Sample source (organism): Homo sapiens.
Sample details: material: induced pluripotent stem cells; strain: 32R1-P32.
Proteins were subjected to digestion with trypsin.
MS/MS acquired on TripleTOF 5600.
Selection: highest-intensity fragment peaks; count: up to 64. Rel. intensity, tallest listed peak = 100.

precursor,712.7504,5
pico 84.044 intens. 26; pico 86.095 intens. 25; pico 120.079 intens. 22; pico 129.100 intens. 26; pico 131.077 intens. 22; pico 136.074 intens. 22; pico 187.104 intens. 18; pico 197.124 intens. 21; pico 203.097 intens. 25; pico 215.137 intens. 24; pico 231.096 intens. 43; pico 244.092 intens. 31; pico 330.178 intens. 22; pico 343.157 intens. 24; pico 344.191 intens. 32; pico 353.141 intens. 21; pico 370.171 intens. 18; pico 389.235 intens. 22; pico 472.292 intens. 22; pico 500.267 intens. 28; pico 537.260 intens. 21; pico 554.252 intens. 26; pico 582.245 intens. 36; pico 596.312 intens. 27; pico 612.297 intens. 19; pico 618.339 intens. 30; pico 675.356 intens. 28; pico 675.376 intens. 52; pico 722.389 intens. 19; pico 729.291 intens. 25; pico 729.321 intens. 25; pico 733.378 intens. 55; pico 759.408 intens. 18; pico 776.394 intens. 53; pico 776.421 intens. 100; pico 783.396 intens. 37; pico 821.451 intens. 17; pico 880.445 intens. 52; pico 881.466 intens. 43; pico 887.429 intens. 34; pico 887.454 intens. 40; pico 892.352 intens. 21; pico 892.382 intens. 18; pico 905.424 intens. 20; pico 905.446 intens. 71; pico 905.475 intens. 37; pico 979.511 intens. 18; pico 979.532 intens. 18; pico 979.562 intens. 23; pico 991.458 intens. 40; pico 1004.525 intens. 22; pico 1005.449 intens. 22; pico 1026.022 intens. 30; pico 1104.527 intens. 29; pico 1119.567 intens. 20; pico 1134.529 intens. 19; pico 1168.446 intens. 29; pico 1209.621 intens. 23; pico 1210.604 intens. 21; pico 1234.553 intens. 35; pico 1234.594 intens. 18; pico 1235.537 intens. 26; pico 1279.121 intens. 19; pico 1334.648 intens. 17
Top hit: SASYKPVFVTEITDDLHFYVQDVETGTQLEK
Assignment confidence: strong
Molecular formula: C161H243N37O54
Theoretical neutral mass: 3558.7406 Da
Precursor mass error: -7.0 ppm
Explained intensity: 39%
Cleavages seen: 13 of 30
Protein match: Staphylococcal nuclease domain-containing protein 1 (SND1, Q7KZF4)
Protein positions: 679-709
Taxon: Homo sapiens
Marked peaks:
y3 +LEK: 389.235
y5 +TQ: 618.339
y6 +G: 675.376
y7 +T: 776.421
y8 +E: 905.446
y9 +V: 1004.525
y10 +D: 1119.567
b5: 537.260
b7 +PV: 733.378
b8 +F: 880.445
b9 +V: 979.532
b11 +TE: 1209.621
b18(2+): 1026.022
y4-NH3: 500.267
y8-H2O: 887.454
b11-H2O(2+): 596.312
int(KPVF): 472.292
immonium E-H2O: 84.044
immonium L/I: 86.095
immonium F: 120.079
immonium Y: 136.074